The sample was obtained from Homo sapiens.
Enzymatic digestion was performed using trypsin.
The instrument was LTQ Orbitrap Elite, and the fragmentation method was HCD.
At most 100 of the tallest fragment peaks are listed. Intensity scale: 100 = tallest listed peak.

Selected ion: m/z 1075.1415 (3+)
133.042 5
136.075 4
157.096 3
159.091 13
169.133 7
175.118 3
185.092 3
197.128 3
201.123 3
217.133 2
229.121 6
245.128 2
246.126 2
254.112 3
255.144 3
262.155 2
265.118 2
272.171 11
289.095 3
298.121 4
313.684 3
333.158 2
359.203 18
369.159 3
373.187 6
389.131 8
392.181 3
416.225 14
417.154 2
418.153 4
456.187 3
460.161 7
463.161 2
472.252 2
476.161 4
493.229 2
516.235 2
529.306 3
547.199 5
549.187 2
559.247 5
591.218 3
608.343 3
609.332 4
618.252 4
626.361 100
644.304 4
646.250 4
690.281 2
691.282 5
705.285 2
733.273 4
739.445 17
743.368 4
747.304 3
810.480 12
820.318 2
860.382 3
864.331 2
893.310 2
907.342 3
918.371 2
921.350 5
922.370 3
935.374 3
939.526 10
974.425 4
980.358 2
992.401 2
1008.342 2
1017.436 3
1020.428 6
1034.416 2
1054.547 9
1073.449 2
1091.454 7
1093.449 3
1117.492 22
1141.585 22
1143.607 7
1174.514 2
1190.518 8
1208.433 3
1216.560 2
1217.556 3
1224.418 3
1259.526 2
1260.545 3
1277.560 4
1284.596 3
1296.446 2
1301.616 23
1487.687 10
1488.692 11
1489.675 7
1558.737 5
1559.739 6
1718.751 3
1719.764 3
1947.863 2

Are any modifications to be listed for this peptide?
Yes, the peptide carries carbamidomethylation on C5, carbamidomethylation on C8, carbamidomethylation on C15 and carbamidomethylation on C18.

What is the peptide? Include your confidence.
GVSSC(cam)QQC(cam)LAVSPMC(cam)AWC(cam)SDEALPLGSPR (confidence 0.99)

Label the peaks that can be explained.
133.042 -> Imm-C(cam); 157.096 -> b2; 159.091 -> Imm-W; 175.118 -> y1; 185.092 -> internal SP; 255.144 -> y2-NH3; 272.171 -> y2; 289.095 -> internal C(cam)Q; 313.684 -> y6(2+); 359.203 -> y3; 389.131 -> internal PMC(cam); 416.225 -> y4; 417.154 -> internal C(cam)QQ; 418.153 -> internal C(cam)AW; 463.161 -> internal SSC(cam)Q; 476.161 -> internal SPMC(cam); 529.306 -> y5; 608.343 -> y6-H2O; 609.332 -> y6-NH3; 626.361 -> y6; 646.250 -> internal PMC(cam)AW; 739.445 -> y7; 747.304 -> b7; 810.480 -> y8; 907.342 -> b8; 939.526 -> y9; 1017.436 -> y18(2+); 1020.428 -> b9; 1054.547 -> y10; 1073.449 -> b10-H2O; 1091.454 -> b10; 1141.585 -> y11; 1190.518 -> b11; 1260.545 -> b12-NH3; 1277.560 -> b12; 1284.596 -> y12-NH3; 1301.616 -> y12; 1487.687 -> y13; 1488.692 -> y13 iso1; 1558.737 -> y14; 1559.739 -> y14 iso1; 1718.751 -> y15; 1719.764 -> y15 iso1

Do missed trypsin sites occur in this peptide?
There are none.

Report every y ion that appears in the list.
y1, y2, y3, y4, y5, y6, y7, y8, y9, y10, y11, y12, y13, y14, y15 and y18.

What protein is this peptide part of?
Integrin beta-3 (ITGB3, P05106), residues 35 to 63.